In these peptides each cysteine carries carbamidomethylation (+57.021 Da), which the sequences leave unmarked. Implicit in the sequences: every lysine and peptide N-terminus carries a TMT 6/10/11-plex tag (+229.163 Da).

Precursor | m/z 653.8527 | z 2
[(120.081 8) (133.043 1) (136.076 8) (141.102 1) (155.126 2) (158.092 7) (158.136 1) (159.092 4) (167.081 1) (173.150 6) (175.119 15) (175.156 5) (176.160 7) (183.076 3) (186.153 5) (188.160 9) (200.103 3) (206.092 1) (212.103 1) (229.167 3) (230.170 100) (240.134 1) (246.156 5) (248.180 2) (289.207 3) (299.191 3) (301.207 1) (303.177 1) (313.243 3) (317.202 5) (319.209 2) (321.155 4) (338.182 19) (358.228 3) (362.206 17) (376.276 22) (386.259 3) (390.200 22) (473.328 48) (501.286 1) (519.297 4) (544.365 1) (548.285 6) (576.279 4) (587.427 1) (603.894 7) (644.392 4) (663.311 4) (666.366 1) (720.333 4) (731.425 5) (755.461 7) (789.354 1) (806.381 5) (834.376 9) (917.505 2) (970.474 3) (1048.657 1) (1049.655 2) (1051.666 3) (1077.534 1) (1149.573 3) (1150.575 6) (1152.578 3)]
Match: CWSGNPK - very strong, 99%
PTMs: only the fixed ones
Calculated mass: 1305.6905 Da
Bond coverage: 6 of 6
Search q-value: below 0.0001
Protein match: Urocanate hydratase (Uroc1, Q8VC12)
Taxon: Mus musculus
Measured neutral mass: 1305.691 Da
Stretches of unproven order: none
Peak labels: 133.043 -> imm(C(cam)), 159.092 -> imm(W), 230.170 -> whole tag, 362.206 -> a1+, 376.276 -> y1+, 390.200 -> b1+, 473.328 -> y2+, 548.285 -> a2+, 576.279 -> b2+, 644.392 -> y4+, 663.311 -> b3+, 720.333 -> b4+, 731.425 -> y5+, 806.381 -> a5+, 834.376 -> b5+, 917.505 -> y6+

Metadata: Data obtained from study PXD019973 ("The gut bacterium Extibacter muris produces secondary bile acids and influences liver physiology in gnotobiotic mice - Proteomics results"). The sample was obtained from Mus musculus. Sample conditions: material: liver. For digestion, trypsin was used. Mass spectrometer: Q Exactive HF.